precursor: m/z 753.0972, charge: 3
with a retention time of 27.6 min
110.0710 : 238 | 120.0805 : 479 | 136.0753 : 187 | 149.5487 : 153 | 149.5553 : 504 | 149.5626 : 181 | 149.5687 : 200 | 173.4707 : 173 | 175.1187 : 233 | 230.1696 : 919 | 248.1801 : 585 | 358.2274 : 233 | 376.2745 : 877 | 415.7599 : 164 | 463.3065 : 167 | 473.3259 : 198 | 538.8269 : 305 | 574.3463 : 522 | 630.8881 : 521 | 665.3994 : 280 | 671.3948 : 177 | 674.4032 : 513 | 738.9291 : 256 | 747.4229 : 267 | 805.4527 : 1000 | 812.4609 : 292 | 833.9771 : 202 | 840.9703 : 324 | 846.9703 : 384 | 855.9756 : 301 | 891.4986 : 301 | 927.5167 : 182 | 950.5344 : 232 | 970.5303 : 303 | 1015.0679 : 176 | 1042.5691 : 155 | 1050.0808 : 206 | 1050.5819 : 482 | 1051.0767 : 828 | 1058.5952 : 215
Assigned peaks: y1 +K[+229.1629] at 376.2745 | y8(2+) at 738.9291 | y11(2+) +YFI at 950.5344 | b1 +[+229.1629]-Q at 358.2274 | prec-NH3(3+) at 747.4229 | immonium F at 120.0805 | immonium Y at 136.0753 | tag ion at 230.1696
Potential peptides:
1. [+229.1629]-QYFIAVEK[+229.1629]EEWK[+229.1629] - speculative
2. [+229.1629]-QFYIAVEK[+229.1629]EEWK[+229.1629] - speculative
The fragments do not clearly separate these candidates.

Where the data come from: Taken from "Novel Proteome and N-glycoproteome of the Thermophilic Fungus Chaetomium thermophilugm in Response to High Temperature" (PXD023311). The biological material was derived from Thermochaetoides thermophila. The sample: strain: CGMCC 3.17990; material: mycelium; medium: CCM medium; time: 3 days growth; temperature: 30, 50 and 55 °C mixed in one TMT set; fraction: 8. Digested with trypsin. MS instrument: Q Exactive Plus | fragmentation: HCD.